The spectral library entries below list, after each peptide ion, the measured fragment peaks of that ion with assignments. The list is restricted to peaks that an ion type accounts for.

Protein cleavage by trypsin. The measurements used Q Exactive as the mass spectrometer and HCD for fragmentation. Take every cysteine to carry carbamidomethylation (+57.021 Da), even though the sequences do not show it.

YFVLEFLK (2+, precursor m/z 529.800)
84.045: 1.7 Imm-E-18 / 84.081: 4.9 Imm-K-17 / 86.097: 21.1 Imm-L/I / 102.055: 1.3 Imm-E / 120.081: 43.2 Imm-F /
129.102: 6.3 y1-18 / 130.086: 5.4 y1-17 / 136.076: 100.0 Imm-Y / 147.113: 10.9 y1 / 185.165: 4.6 int. VL-28 /
213.159: 7.7 int. VL / 215.138: 1.7 int. LE-28 / 219.149: 4.2 int. FV-28 / 233.164: 2.4 int. FL-28 / 242.186: 1.5 y2-18 /
243.133: 7.3 int. LE / 247.143: 2.7 int. FV / 249.122: 1.6 int. EF-28 / 260.196: 7.3 y2 / 261.159: 2.3 int. FL /
277.118: 3.2 int. EF / 283.143: 46.2 a2 / 311.138: 12.0 b2 / 342.201: 8.3 int. VLE / 360.227: 2.0 int. FVL /
390.201: 8.1 int. LEF / 407.264: 8.6 y3 / 489.269: 5.1 int. FVLE / 503.287: 1.2 int. LEFL / 518.296: 2.2 y4-18 /
536.307: 5.4 y4 / 649.390: 9.4 y5 / 748.459: 17.0 y6 / 895.528: 4.0 y7
Match confidence: very high

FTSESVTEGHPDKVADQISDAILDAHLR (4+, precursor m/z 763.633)
217.082: 25.2 int. SE / 221.129: 100.0 a2 / 231.113: 27.6 b2-18 / 244.093: 10.1 int. DQ / 249.123: 48.6 b2 /
274.104: 7.0 int. SDA / 286.104: 15.5 int. SES-18 / 288.203: 10.7 y2 / 304.114: 16.1 int. SES / 315.130: 8.6 int. ADQ /
318.145: 20.3 b3-18 / 341.182: 5.6 int. PDK / 357.177: 6.9 int. DQI / 362.709: 8.2 y6^2 / 425.179: 6.0 int. TEGH /
425.262: 13.2 y3 / 496.299: 62.3 y4 / 555.800: 5.5 y10^2 / 611.326: 55.5 y5 / 626.315: 5.7 int. PDKVAD /
724.410: 84.6 y6 / 837.494: 42.4 y7 / 863.109: 5.3 y24^3 / 908.532: 31.9 y8 / 935.135: 10.9 y26^3 /
935.467: 21.8 y26^3 M+1 / 989.025: 16.4 y18^2 / 1023.559: 33.3 y9 / 1110.591: 97.5 y10 / 1201.109: 5.6 y22^2 /
1201.612: 10.1 y22^2 M+1 / 1223.676: 18.8 y11 / 1351.739: 7.7 y12 / 1466.762: 5.2 y13 / 1537.797: 6.1 y14
Match confidence: very high

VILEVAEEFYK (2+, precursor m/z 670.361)
102.055: 9.2 Imm-E / 120.081: 16.9 Imm-F / 129.102: 13.6 y1-18 / 130.086: 6.3 y1-17 / 136.075: 21.0 Imm-Y /
143.118: 4.2 int. VA-28 / 147.113: 11.7 y1 / 171.112: 4.5 int. VA / 173.092: 6.6 int. AE-28 / 185.164: 100.0 a2 /
199.180: 8.0 int. IL-28 / 201.087: 8.6 int. AE / 201.123: 4.8 int. EV-28 / 213.159: 55.0 b2 / 215.139: 16.6 int. LE-28 /
227.175: 6.7 int. IL / 229.118: 3.7 int. EV / 231.097: 3.0 int. EE-28 / 243.133: 24.1 int. LE / 259.092: 3.5 int. EE /
277.118: 2.3 int. EF / 300.155: 3.6 int. EVA / 310.175: 12.1 y2 / 326.243: 6.0 b3 / 330.129: 6.5 int. AEE /
342.201: 8.3 int. LEV / 356.217: 3.5 int. ILE / 406.160: 2.1 int. EEF / 413.238: 2.0 int. LEVA / 429.196: 4.2 int. EVAE /
455.285: 4.2 b4 / 457.243: 10.3 y3 / 477.197: 3.3 int. AEEF / 568.274: 2.2 y4-18 / 586.286: 8.3 y4 /
715.328: 8.1 y5 / 786.365: 19.8 y6 / 885.433: 22.2 y7 / 996.469: 2.6 y8-18 / 1014.475: 15.9 y8 /
1127.560: 25.9 y9
Match confidence: very high

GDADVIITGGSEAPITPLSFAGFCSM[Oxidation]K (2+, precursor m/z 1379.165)
213.160: 9.8 int. VI / 215.103: 8.5 int. DV / 244.093: 10.5 b3 / 286.140: 33.1 int. ADV / 302.098: 11.0 int. DAD /
312.192: 13.4 int. PIT / 328.187: 14.3 int. DVI / 341.109: 11.9 b4-18 / 359.120: 50.9 b4 / 381.180: 14.2 y3 /
399.224: 24.2 int. ADVI / 430.193: 30.9 a5 / 440.178: 16.4 b5-18 / 458.188: 100.0 b5 / 477.213: 17.7 y4-64 /
541.212: 24.9 y4 / 543.278: 21.5 a6 / 553.262: 16.2 b6-18 / 571.273: 77.9 b6 / 656.365: 9.3 a7 /
681.302: 30.0 y6-64 / 684.357: 25.8 b7 / 688.280: 9.3 y5 / 745.300: 38.2 y6 / 752.339: 25.9 y7-64 /
785.403: 13.7 b8 / 816.338: 28.7 y7 / 963.406: 17.1 y8 / 986.438: 22.0 y9-64 / 1050.438: 28.0 y9 /
1097.511: 8.4 b12-18 / 1168.547: 9.8 b13-18 / 1186.559: 13.0 b13 / 1196.577: 63.5 y11-64 / 1260.576: 80.4 y11 /
1297.625: 31.3 y12-64 / 1361.624: 38.9 y12 / 1507.762: 74.7 y14-64 / 1571.760: 93.5 y14 / 1578.799: 21.1 y15-64 /
1642.797: 27.3 y15 / 1851.897: 8.0 y18-64 / 1858.872: 8.2 y17 / 1908.916: 19.8 y19-64 / 1915.895: 10.4 y18 /
1972.917: 23.0 y19 / 2009.965: 22.7 y20-64 / 2073.963: 29.8 y20 / 2123.050: 8.8 y21-64 / 2124.052: 12.5 y21-64 M+1 /
2187.053: 11.8 y21
Match confidence: very high

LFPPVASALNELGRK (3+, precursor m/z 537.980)
120.081: 90.8 Imm-F / 129.102: 14.6 y1-18 / 130.086: 7.0 y1-17 / 147.113: 13.5 y1 / 169.133: 29.9 int. PV-28 /
195.113: 6.6 int. PP / 197.128: 20.4 int. PV / 228.134: 5.1 int. LN / 233.165: 76.8 a2 / 237.163: 4.6 y4^2 /
244.092: 4.5 int. NE / 261.159: 20.4 b2 / 268.165: 10.7 int. PVA / 292.679: 5.1 y5-18^2 / 294.181: 15.0 int. PPV /
358.706: 5.8 y6^2 / 360.235: 26.4 y3 / 365.218: 12.0 int. PPVA / 418.910: 17.3 y12^3 / 426.235: 4.4 int. PVASA /
451.261: 50.4 y13^3 / 452.248: 8.7 int. PPVAS / 473.319: 26.3 y4 / 494.282: 5.1 y9^2 / 523.287: 35.7 int. PPVASA /
529.801: 16.3 y10^2 / 579.336: 8.7 y11^2 / 602.362: 18.6 y5 / 619.350: 6.4 y12-17^2 / 627.862: 50.8 y12^2 /
667.878: 5.8 y13-17^2 / 676.387: 100.0 y13^2 / 699.377: 9.4 y6-17 / 716.404: 25.6 y6 / 829.493: 9.9 y7 /
900.527: 8.6 y8 / 987.558: 16.3 y9 / 1041.569: 4.2 y10-17 / 1058.594: 29.2 y10 / 1157.664: 9.7 y11 /
1254.716: 10.2 y12
Match confidence: very high

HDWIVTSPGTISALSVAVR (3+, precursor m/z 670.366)
155.081: 10.1 int. PG / 158.092: 4.0 y1-17 / 159.076: 3.6 int. GT / 175.119: 20.0 y1 / 183.112: 5.7 int. VT-18 /
187.144: 6.2 int. TI-28 / 201.123: 6.2 int. VT / 215.139: 4.9 int. TI / 238.118: 23.1 int. PGT-18 / 253.093: 28.3 b2 /
256.129: 18.5 int. PGT / 257.160: 4.2 y2-17 / 258.144: 4.0 int. SVA / 274.186: 7.9 y2 / 302.113: 3.7 int. DW /
328.197: 5.0 y3-17 / 343.160: 4.1 int. TSPG / 345.224: 11.4 y3 / 367.684: 3.6 b6-18^2 / 369.212: 3.7 int. PGTI /
421.161: 7.1 b3-18 / 439.172: 21.9 b3 / 444.292: 14.7 y4 / 524.260: 8.5 a4 / 531.324: 50.2 y5 /
552.256: 34.4 b4 / 576.838: 4.2 y12-18^2 / 585.846: 5.4 y12^2 / 623.328: 3.7 a5 / 644.408: 44.1 y6 /
651.323: 24.7 b5 / 715.444: 35.7 y7 / 734.361: 12.2 b6-18 / 752.370: 10.9 b6 / 784.469: 5.1 y8-18 /
802.476: 100.0 y8 / 821.394: 19.5 b7-18 / 839.403: 23.7 b7 / 915.560: 14.7 y9 / 993.477: 4.9 b9 /
1016.611: 3.8 y10 / 1073.627: 10.1 y11 / 1076.514: 13.1 b10-18 / 1094.526: 8.0 b10 / 1152.672: 3.8 y12-18 /
1170.683: 7.0 y12
Match confidence: very high